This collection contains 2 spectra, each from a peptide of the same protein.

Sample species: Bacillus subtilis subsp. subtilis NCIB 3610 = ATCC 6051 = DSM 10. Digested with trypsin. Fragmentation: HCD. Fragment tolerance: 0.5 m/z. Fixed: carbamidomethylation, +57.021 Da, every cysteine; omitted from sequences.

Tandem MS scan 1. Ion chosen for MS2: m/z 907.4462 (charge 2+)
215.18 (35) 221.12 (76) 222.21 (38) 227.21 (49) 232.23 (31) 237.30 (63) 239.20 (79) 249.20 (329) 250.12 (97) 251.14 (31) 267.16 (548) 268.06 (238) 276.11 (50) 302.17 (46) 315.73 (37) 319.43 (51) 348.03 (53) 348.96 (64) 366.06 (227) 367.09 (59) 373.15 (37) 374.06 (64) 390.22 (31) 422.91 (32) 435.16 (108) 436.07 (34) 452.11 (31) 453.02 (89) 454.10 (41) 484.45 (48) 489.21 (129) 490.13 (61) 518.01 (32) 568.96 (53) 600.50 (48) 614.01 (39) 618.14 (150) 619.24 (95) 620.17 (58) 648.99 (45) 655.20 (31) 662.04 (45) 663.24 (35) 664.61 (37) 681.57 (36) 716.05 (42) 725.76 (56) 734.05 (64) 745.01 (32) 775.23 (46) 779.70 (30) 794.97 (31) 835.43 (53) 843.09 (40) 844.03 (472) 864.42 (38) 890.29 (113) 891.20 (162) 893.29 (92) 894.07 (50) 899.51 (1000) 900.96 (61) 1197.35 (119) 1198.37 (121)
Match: EHVSPEFVRDEVASGR [very strong, 99%]
Peak labels:
y2	232.23
y4	390.22
y5	489.21
y6	618.14
b2	267.16
b3	366.06
b4	453.02
y4-NH3	373.15
b2-H2O	249.20
b3-H2O	348.03
b4-H2O	435.16
b3 13C	367.09
b4-H2O 13C	436.07

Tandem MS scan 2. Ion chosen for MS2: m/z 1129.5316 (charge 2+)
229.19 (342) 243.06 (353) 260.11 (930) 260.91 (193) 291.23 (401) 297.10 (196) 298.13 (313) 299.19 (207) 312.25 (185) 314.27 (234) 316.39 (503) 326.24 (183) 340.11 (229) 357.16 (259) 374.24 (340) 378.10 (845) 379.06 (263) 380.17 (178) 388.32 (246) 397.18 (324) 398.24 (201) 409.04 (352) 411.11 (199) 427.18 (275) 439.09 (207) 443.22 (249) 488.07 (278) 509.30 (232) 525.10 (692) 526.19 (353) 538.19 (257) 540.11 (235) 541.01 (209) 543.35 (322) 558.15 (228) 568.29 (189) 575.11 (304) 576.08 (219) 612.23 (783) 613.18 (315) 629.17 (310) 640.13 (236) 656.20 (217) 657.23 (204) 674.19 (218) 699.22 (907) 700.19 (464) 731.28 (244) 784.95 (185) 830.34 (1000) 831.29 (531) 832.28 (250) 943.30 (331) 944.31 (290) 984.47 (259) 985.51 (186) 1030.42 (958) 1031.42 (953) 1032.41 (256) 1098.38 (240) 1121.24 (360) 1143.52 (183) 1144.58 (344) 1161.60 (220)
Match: MQNNSVQQANISIMSSFSGSK [very strong, 99%]
Peak labels:
y3	291.23
y4	378.10
y5	525.10
y6	612.23
y7	699.22
y8	830.34
y9	943.30
y10	1030.42
y11	1143.52
y12++	629.17
b2	260.11
b3	374.24
b4	488.07
b5	575.11
b6	674.19
b2-NH3	243.06
b3-NH3	357.16
b5-NH3	558.15
b6-H2O	656.20
b9-NH3	984.47
b10-NH3	1098.38
y4 13C	379.06
y6 13C	613.18
y7 13C	700.19
y8 13C	831.29
b9-NH3 13C	985.51

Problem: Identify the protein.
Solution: Phosphomethylpyrimidine synthase (thiC, P45740).

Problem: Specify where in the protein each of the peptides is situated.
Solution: MQNNSVQQANISIMSSFSGSK (1-21), EHVSPEFVRDEVASGR (154-169).

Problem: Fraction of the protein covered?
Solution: The sequence coverage is 37 of 590 residues, equal to 6%.